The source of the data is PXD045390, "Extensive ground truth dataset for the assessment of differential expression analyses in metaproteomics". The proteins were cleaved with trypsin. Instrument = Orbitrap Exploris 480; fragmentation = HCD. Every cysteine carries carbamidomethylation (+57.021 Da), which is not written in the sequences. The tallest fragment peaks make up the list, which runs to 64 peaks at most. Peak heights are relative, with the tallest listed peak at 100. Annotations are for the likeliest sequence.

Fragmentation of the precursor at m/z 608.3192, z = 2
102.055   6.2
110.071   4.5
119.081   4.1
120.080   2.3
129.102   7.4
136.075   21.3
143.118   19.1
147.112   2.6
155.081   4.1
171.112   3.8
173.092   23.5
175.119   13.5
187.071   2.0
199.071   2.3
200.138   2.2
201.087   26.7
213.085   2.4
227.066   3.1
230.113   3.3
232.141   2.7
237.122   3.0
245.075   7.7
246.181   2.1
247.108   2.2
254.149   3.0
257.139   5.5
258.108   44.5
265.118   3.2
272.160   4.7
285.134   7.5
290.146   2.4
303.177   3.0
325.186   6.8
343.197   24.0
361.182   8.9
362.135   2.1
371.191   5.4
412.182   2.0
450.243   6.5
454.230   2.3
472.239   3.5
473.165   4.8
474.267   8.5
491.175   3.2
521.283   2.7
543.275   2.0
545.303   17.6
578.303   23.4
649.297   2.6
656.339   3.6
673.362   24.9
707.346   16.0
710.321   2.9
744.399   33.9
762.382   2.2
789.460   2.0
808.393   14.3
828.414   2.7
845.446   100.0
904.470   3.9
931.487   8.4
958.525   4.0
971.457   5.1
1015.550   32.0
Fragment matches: 845.446 is y8, 258.108 is b3, 744.399 is y7, 1015.550 is y10, 201.087 is b2, 673.362 is y6, 343.197 is a4, 173.092 is a2, 143.118 is int GI-CO, 545.303 is y5, 175.119 is y1, 361.182 is y3, 474.267 is y4, 102.055 is imm E, 371.191 is b4, 272.160 is int GIT, 958.525 is y9, 171.112 is int GI, 656.339 is y6-NH3, 472.239 is b5, 230.113 is a3, 254.149 is int GIT-H2O, 828.414 is y8-NH3, 290.146 is y2, 454.230 is b5-H2O, 187.071 is int EG, 543.275 is b6
Proposed sequence: AEGITAQALADR, 0.99
PTMs: none | Bond coverage: 10 of 11 | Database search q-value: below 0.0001 | Precursor neutral mass: 1214.624 Da | Residues the ladder does not order: A1-E2